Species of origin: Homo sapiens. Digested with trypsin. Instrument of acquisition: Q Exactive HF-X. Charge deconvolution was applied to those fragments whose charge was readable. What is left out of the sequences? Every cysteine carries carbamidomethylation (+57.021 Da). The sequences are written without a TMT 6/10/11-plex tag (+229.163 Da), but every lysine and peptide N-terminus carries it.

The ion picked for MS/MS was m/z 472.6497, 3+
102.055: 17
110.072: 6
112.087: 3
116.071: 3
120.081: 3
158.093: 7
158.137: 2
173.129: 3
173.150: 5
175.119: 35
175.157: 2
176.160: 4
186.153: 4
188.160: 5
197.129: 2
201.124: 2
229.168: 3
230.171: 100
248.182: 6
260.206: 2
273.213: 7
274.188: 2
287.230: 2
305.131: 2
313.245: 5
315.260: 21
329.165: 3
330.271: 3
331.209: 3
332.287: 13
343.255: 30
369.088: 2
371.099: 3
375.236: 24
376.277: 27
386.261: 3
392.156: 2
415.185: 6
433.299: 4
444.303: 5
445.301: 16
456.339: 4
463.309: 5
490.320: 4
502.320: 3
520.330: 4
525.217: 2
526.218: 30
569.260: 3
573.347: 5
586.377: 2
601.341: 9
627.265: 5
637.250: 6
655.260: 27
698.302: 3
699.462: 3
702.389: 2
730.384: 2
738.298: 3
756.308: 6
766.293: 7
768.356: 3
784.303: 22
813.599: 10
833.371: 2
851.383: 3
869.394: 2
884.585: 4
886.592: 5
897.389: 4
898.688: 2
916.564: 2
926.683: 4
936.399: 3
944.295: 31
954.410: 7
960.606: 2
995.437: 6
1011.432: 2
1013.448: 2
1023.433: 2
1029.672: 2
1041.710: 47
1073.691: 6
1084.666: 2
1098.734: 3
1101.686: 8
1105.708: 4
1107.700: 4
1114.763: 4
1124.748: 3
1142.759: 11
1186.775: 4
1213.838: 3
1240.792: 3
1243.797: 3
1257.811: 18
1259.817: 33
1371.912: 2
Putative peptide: IIKLDTVR (99%)
Formula: C59[13C]8H120N14[15N]2O16
Precursor mass error: -0.3 ppm
Explained intensity: 40%
Backbone bonds with an ion: 7 of 7
Protein: Tight junction protein ZO-3 (TJP3, O95049)
Position in protein: 658-665
Organism: Homo sapiens
Residues the ladder does not order: none
Marked peaks: imm. R-NH3 (112.09), y1-NH3 (158.09), y1 (175.12), intact tag (230.17), y2 (274.19), a1 (315.26), b1 (343.26), y3 (375.24), b2 (456.34), int. KLD (586.38), int. IKLD (699.46), b3 (813.60), a4 (898.69), b4 (926.68), y6 (960.61), b5 (1041.71), y7 (1073.69), a6 (1114.76), b6-H2O (1124.75), b6 (1142.76)